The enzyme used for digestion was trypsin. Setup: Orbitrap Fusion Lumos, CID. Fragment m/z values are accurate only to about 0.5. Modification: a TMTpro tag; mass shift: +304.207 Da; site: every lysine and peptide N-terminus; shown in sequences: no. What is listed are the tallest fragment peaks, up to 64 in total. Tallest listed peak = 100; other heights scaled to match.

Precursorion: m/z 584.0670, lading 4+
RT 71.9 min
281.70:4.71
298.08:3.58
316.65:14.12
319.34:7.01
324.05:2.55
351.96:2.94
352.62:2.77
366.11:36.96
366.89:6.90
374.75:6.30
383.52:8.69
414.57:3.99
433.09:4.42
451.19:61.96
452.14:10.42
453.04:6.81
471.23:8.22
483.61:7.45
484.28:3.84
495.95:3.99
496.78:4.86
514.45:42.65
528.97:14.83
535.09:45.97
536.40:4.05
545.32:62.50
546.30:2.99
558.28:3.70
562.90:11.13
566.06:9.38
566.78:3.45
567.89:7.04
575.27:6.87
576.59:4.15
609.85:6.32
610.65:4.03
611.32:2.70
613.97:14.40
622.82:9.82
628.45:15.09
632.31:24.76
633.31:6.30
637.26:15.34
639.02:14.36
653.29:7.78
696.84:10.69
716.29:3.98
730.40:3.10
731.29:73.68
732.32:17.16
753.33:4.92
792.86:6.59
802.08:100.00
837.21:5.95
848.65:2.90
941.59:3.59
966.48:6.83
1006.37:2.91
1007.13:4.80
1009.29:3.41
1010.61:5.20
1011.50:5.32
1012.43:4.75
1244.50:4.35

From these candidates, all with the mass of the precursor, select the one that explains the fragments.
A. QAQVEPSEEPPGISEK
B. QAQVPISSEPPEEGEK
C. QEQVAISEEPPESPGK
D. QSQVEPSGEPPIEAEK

The answer is B.

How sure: 99%
Labelled peaks: b3++ (316.65), b4++ (366.11), y4++ (383.52), b1 (433.09), y1 (451.19), y1 13C (452.14), b6++ (471.23), y7++ (545.32), b8++ (558.28), y8++ (609.85), b9-H2O++ (613.97), b9++ (622.82), b3 (632.31), b3 13C (633.31), y3 (637.26), y9++ (653.29), y10++ (696.84), b4 (731.29), b4 13C (732.32), y11++ (753.33), y12++ (802.08), b6 (941.59), b7-NH3 (1011.50), b9 (1244.50)